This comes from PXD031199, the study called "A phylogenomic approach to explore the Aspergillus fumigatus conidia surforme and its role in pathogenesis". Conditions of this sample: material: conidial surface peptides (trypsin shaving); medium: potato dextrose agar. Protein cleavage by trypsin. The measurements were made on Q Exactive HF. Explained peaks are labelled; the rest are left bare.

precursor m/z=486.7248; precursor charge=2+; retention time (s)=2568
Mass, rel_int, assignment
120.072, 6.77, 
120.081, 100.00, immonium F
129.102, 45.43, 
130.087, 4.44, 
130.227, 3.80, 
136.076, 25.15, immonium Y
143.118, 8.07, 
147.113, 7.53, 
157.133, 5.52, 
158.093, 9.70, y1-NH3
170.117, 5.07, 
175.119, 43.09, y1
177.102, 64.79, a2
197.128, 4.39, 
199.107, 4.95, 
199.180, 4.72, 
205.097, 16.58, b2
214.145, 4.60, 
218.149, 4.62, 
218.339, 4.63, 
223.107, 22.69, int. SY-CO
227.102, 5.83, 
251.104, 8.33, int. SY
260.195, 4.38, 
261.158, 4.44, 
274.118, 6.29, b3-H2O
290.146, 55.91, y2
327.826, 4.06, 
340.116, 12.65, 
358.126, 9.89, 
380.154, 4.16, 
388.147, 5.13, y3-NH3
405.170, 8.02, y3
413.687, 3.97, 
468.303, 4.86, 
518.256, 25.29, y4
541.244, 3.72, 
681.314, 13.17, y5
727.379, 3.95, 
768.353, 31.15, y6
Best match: GFSYLDDR (firm, 99%)
Mass error: +0.2 ppm | Backbone bonds with an ion: 6 of 7